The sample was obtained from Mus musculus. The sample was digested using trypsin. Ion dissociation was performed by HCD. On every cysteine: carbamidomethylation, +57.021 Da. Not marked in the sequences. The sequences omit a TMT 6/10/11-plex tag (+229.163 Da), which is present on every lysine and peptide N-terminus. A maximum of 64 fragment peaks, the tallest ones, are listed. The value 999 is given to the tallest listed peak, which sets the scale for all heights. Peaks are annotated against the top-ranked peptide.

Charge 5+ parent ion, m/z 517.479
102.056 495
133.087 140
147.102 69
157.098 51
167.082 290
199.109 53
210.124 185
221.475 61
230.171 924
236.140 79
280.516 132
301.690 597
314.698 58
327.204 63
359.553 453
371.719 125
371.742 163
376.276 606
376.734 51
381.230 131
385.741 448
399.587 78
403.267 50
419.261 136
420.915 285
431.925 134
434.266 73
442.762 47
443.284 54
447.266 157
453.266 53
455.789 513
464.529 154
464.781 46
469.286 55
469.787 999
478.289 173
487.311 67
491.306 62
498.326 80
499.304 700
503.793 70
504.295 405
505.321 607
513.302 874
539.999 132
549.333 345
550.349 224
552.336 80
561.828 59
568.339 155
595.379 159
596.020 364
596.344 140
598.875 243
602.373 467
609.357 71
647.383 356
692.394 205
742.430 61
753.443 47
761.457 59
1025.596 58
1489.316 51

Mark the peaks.
102.056 imm(E) | 230.171 tag ion | 301.690 y3++ | 371.719 y5-H3PO4++ | 376.276 y1 | 376.734 b5-H2O++ | 385.741 b5++ | 434.266 b6++ | 469.787 b7++ | 487.311 y2-H2O | 504.295 b8-H2O++ | 505.321 y2 | 513.302 b8++ | 550.349 y6-H3PO4++ | 561.828 b9++ | 596.344 b10-H3PO4++ | 598.875 y7-H3PO4++ | 602.373 y3 | 742.430 y5-H3PO4 | 753.443 b5-NH3 | 1025.596 b8

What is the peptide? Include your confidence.
  RLPSSPASPS(+79.97)PKGT(+79.97)PEK | strong

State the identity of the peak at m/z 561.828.
The annotation at m/z 561.828 is b9++, which stands for the first 9 residues (RLPSSPASP), charge 2+.